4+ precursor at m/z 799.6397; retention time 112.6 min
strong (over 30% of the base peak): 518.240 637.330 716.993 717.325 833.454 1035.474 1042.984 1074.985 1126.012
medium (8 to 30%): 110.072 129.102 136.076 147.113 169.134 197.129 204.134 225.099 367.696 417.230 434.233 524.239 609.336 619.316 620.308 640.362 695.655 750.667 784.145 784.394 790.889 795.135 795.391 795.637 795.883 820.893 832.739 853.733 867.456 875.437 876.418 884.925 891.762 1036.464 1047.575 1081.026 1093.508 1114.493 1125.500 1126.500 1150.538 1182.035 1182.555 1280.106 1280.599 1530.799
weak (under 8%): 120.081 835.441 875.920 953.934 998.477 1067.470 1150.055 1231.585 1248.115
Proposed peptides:
* HSEGLLPVITPM[+15.9949]AGNQRVEDPARSC[+57.0215]MEGK (90%)
PTMs: oxidation on M12 and carbamidomethylation on C25 | Molecular formula: C132H219N41O45S3 | Intensity explained: 70% | Backbone bonds with an ion: 10 of 28 | From protein: Sodium-coupled neutral amino acid transporter 3 (SLC38A3, Q99624) | Position in protein: 18-46 | Taxon: Homo sapiens | Order not shown by the fragments: H1-S2, E3-L5, P11-D20, P21-E27
Interpreted peaks:
- 147.113: y1 +K
- 204.134: y2 +G
- 1035.474: y9
- 518.240: y9++
- 1074.985: y19++
- 716.993: y19+++
- 1125.500: y20++ +T
- 750.667: y20+++
- 1182.035: y21++ +I
- 1231.585: y22++ +V
- 1280.106: y23++ +P
- 853.733: y23+++
- 225.099: b2 +HS
- 524.239: b5 +EGL
- 637.330: b6 +L
- 367.696: b7++ +P
- 833.454: b8 +V
- 417.230: b8++
- 1047.575: b10 +IT
- 1081.026: b20++
- 129.102: y1-H2O
- 1042.984: y19-CH4SO++
- 1093.508: y20-CH4SO++
- 1150.055: y21-CH4SO++
- 1248.115: y23-CH4SO++
- 619.316: b6-H2O
- 609.336: a6
- 795.135: precursor-H2O++++
- 795.391: precursor-NH3++++
- 169.134: internal PV-CO
- 197.129: internal PV
- 110.072: Imm-H
- 717.325: y19+++ 13C
- 795.637: precursor-NH3++++ 13C
- 795.883: precursor-NH3++++ 13C2
- 1280.599: y23++ 13C

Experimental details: The sample analysed here came from Homo sapiens. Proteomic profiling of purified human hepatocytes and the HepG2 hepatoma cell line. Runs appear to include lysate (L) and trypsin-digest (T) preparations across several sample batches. Conditions of this sample: method: Q Exactive, LC-MS/MS. Proteolysis: trypsin. Fragmentation | HCD.